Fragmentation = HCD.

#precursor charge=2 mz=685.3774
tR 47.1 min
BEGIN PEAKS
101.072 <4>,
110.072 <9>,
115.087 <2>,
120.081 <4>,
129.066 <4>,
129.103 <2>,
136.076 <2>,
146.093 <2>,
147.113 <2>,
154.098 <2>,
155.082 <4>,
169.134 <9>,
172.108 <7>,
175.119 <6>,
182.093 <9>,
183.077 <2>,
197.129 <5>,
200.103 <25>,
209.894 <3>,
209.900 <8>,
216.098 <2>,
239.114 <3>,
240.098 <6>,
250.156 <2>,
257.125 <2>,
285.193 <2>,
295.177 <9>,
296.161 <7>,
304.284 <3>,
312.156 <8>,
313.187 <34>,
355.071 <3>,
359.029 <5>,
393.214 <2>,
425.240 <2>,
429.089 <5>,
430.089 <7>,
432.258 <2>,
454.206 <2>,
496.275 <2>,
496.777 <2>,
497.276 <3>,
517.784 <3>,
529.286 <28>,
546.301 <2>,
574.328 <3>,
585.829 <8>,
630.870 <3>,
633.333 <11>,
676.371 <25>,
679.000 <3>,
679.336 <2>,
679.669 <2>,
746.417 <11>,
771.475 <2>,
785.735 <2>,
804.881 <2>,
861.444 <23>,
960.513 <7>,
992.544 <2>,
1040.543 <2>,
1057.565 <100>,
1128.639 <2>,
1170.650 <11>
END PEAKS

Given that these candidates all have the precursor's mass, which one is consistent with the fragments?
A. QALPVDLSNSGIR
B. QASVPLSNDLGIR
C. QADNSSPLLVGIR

A

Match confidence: confident
Assignments: 101.072 a1; 169.134 internal PV-CO; 172.108 a2; 175.119 y1; 182.093 b2-H2O; 183.077 b2-NH3; 197.129 internal PV; 200.103 b2; 285.193 a3; 295.177 b3-H2O; 296.161 b3-NH3; 312.156 internal PVD; 313.187 b3; 393.214 b4-NH3; 425.240 internal LPVD; 432.258 y4; 529.286 y10^2; 546.301 y5; 585.829 y11^2; 633.333 y6; 676.371 precursor-H2O^2; 746.417 y7; 861.444 y8; 960.513 y9; 1040.543 y10-NH3; 1057.565 y10; 1170.650 y11